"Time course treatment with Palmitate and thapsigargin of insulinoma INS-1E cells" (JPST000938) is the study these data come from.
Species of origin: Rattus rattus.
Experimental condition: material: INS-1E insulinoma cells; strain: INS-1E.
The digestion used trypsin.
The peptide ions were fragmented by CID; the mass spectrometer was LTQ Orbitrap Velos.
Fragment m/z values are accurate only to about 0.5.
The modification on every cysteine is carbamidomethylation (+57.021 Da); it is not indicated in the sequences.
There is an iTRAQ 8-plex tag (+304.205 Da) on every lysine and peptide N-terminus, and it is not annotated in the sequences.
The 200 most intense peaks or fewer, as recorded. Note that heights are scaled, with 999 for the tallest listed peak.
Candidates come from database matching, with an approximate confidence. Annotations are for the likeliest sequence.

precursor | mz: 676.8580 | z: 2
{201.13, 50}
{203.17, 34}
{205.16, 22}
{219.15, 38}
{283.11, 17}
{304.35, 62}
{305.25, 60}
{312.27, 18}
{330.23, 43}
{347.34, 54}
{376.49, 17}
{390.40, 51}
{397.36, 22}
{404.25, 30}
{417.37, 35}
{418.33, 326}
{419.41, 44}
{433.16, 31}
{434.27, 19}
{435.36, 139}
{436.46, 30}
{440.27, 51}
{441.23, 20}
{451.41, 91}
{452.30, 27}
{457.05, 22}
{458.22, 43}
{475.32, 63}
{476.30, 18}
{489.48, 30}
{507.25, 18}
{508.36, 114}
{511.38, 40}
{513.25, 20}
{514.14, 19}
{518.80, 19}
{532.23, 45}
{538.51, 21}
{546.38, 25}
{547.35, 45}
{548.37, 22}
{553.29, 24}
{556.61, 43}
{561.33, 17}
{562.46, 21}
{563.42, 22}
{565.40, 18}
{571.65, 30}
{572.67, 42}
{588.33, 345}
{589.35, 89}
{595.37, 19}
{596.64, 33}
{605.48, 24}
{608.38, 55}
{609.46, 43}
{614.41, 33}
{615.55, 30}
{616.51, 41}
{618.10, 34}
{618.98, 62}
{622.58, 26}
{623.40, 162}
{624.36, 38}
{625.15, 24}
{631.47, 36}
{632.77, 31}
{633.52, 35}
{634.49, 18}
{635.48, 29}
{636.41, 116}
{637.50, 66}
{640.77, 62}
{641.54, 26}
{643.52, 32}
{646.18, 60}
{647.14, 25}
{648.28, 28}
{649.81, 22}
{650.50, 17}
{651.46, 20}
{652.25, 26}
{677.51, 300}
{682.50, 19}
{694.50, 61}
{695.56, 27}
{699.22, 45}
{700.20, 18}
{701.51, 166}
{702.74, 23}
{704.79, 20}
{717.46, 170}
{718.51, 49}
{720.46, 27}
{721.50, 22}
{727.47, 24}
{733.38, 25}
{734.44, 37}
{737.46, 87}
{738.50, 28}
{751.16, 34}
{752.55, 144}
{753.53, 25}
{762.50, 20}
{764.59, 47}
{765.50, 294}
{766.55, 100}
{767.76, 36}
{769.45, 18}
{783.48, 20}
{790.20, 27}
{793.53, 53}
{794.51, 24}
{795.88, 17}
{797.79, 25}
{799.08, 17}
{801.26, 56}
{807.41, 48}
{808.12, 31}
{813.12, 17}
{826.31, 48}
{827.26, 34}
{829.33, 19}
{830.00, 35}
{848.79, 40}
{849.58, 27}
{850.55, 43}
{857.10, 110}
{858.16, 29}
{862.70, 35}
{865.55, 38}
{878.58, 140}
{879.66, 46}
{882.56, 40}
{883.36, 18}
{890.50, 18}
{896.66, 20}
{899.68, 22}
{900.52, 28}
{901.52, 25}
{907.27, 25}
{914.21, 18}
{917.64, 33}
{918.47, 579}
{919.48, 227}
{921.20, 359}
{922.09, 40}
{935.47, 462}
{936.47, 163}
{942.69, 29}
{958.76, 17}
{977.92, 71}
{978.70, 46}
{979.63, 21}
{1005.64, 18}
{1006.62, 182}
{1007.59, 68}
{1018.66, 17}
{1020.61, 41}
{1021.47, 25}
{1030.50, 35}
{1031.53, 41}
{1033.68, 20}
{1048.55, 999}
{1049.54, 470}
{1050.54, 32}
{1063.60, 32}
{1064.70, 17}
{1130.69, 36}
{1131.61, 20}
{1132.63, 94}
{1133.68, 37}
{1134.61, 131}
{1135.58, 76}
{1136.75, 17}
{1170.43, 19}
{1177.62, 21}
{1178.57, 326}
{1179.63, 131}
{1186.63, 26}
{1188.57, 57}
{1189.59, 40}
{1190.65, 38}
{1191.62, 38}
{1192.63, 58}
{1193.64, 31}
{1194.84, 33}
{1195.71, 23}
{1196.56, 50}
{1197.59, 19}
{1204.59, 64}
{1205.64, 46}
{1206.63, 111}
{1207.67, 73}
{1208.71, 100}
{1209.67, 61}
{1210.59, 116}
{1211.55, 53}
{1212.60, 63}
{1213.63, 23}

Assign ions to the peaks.
475.32 = y4; 588.33 = y5 +L; 717.46 = y6 +E; 935.47 = y7 +W[+31.9898]; 418.33 = b1 +L; 636.41 = b2 +W[+31.9898]; 765.50 = b3 +E; 878.58 = b4 +L; 1006.62 = b5 +Q; 1063.60 = b6 +G; 1178.57 = b7 +D; 330.23 = y3-NH3; 918.47 = y7-NH3; 390.40 = a1; 608.38 = a2; 737.46 = a3; 419.41 = b1 isotope; 476.30 = y4 isotope; 589.35 = y5 isotope; 718.51 = y6 isotope; 766.55 = b3 isotope; 879.66 = b4 isotope; 919.48 = y7-NH3 isotope; 936.47 = y7 isotope; 1007.59 = b5 isotope; 1064.70 = b6 isotope; 1179.63 = b7 isotope

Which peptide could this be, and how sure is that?
LW[+31.9898]ELQGDR
P(correct): 90%

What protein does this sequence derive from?
UMP-CMP kinase 2, mitochondrial (Cmpk2, D3ZC63, Rattus norvegicus), residues 176 to 183.

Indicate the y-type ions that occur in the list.
y4, y5, y6 and y7.

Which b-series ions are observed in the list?
b1, b2, b3, b4, b5, b6 and b7.